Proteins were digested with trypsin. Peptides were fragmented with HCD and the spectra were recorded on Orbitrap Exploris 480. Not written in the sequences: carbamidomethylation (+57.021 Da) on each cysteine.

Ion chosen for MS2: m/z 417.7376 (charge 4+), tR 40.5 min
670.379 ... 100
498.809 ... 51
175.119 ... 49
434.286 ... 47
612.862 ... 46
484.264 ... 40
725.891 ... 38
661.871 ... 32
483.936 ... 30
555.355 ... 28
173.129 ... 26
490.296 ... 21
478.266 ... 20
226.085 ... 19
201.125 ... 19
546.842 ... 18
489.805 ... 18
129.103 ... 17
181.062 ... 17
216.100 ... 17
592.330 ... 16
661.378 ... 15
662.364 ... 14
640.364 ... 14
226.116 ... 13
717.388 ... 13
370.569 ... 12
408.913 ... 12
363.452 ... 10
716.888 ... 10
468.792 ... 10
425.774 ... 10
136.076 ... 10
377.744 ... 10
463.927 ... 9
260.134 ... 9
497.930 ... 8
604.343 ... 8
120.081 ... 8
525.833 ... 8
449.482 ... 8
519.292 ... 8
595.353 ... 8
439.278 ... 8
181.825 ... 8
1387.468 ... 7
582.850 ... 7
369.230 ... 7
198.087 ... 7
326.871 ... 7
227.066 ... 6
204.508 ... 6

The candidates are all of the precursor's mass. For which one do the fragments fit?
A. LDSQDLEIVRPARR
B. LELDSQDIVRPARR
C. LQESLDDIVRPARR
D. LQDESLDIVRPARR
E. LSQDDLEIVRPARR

The answer is E. Compare the matched b and y ions: 8 for A, 3 for B, 3 for C, 3 for D and 10 for E.

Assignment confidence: very strong
Annotation: 173.129 [a_2], 175.119 [y_1], 198.087 [SQ-H2O internal], 201.125 [b_2], 216.100 [SQ internal], 369.230 [y_6-NH3 2+], 370.569 [y_9 3+], 377.744 [y_6 2+], 408.913 [y_10 3+], 425.774 [y_7-NH3 2+], 434.286 [y_7 2+], 489.805 [y_8-H2O 2+], 490.296 [y_8-NH3 2+], 498.809 [y_8 2+], 546.842 [y_9-NH3 2+], 555.355 [y_9 2+], 612.862 [y_10 2+], 661.378 [y_11-H2O 2+], 661.871 [y_11-NH3 2+], 670.379 [y_11 2+], 725.891 [y_12-NH3 2+]